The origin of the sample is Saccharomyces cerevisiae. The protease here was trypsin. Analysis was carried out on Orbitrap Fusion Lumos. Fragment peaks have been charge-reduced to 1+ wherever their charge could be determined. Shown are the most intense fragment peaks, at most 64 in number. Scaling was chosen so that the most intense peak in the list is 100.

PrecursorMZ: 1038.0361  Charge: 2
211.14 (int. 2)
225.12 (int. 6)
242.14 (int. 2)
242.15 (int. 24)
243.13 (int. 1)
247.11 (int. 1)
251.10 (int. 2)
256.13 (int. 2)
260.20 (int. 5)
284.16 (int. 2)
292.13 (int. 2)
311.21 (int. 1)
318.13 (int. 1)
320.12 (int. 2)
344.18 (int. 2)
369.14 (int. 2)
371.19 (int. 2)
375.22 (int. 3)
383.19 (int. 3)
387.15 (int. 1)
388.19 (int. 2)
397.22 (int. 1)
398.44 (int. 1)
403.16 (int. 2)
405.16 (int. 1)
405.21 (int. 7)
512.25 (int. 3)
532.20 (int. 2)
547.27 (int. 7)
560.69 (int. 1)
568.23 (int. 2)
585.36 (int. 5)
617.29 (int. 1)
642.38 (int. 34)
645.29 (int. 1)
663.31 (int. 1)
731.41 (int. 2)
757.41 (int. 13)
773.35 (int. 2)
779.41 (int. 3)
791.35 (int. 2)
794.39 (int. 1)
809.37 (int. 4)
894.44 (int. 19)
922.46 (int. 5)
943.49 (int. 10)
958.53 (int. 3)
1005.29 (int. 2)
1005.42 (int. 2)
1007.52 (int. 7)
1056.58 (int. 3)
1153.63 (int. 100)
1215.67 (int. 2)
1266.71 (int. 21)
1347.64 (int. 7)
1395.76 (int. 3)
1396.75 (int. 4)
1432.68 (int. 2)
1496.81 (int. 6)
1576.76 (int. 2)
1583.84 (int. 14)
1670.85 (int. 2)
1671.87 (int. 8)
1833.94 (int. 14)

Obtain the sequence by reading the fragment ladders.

A precursor at m/z 1038.0361 with charge 2+ means a neutral mass of 2074.058 Da.

y ions: C-terminus first, starting mass water plus a proton (19.018):
y2 260.20: +241.18 = a mass that would fit K + L/I
y3 375.22: +115.02 = D
y5 585.36: +210.14 = a mass that would fit L/I + P
y6 642.38: +57.02 = G
y7 757.41: +115.03 = D
y8 943.49: +186.08 = W
y9 1056.58: +113.09 = L/I
y10 1153.63: +97.05 = P
y11 1266.71: +113.08 = L/I
y12 1395.76: +129.05 = E
y13 1496.81: +101.05 = T
y14 1583.84: +87.03 = S
y15 1670.85: +87.01 = S
Intact peptide (MH+) less the final y ion: 404.21 = a gap that this step does not resolve

The b series goes from the N-terminus, and its starting value is a proton (1.007):
b2 242.15: +241.14 = a mass that would fit L/I + Q
b3 405.21: +163.06 = Y
b ion 809.37: +404.16 = a gap that this step does not resolve
b ion 922.46: +113.09 = L/I

Putting the steps together: <241.14>YSSTELPLWDG<210.14>D<241.18>. This is not a full sequence. L stands for leucine or isoleucine, which have the same mass.

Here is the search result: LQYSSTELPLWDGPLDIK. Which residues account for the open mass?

- LQ: calculated 241.143, observed 241.14
- PL: calculated 210.137, observed 210.14
- IK: calculated 241.179, observed 241.18
The whole peptide comes to 2074.062 Da, against 2074.058 measured.

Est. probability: 0.99
Peak identities:
* 260.20 = y2 +IK
* 375.22 = y3 +D
* 585.36 = y5 +PL
* 642.38 = y6 +G
* 757.41 = y7 +D
* 943.49 = y8 +W
* 1056.58 = y9 +L
* 1153.63 = y10 +P
* 1266.71 = y11 +L
* 1395.76 = y12 +E
* 1496.81 = y13 +T
* 1583.84 = y14 +S
* 1670.85 = y15 +S
* 1833.94 = y16 +Y
* 242.15 = b2 +LQ
* 405.21 = b3 +Y
* 809.37 = b7
* 922.46 = b8 +L
* 225.12 = b2-NH3
* 388.19 = b3-NH3
* 791.35 = b7-H2O
* 211.14 = internal LP
* 243.13 = internal EL
* 251.10 = internal YS
* 292.13 = internal QY
* 318.13 = internal STE
* 344.18 = internal TEL
* 383.19 = internal DGPL
* 397.22 = internal PLW
* 405.16 = internal SSTE
* 512.25 = internal PLWD
* 1396.75 = y12 isotope